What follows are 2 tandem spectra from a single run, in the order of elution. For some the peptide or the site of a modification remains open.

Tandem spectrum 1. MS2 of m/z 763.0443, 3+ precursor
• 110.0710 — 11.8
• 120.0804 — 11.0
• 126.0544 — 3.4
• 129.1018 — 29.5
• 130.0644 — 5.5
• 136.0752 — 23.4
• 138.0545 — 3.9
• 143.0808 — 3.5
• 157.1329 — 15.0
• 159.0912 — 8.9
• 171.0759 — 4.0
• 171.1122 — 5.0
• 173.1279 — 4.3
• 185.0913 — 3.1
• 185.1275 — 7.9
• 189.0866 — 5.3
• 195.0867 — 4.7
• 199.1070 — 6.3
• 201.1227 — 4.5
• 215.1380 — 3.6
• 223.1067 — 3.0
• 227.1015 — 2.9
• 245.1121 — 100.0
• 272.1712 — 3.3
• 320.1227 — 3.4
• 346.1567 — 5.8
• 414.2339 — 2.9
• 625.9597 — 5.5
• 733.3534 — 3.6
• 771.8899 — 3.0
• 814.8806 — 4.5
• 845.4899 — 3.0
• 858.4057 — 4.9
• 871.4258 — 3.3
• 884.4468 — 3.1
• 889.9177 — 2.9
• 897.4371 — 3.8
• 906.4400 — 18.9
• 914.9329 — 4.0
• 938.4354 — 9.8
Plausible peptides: unassigned

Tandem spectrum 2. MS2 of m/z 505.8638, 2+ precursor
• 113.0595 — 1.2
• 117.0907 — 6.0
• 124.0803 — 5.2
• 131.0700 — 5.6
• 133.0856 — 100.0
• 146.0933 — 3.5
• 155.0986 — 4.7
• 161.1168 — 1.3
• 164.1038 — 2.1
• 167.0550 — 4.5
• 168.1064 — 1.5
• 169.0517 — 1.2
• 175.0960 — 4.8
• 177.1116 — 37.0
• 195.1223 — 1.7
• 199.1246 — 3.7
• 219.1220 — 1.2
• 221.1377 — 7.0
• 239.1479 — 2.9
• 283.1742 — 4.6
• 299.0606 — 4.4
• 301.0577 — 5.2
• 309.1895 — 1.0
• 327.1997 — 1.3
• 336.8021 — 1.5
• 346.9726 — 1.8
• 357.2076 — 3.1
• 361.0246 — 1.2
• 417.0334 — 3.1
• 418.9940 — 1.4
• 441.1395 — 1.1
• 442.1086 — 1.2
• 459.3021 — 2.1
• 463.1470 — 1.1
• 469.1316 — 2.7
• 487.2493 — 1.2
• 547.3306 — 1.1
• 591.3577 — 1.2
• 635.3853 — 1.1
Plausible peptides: none found

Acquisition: Species of origin: Homo sapiens. Sample details: material: tumor tissue; clinical group: clear cell renal cell carcinoma; extract: HLA class II peptides (Tü39 and L243 immunoprecipitation). The samples were not digested with a protease. For these measurements the instrument was LTQ Orbitrap and fragmentation was done by HCD.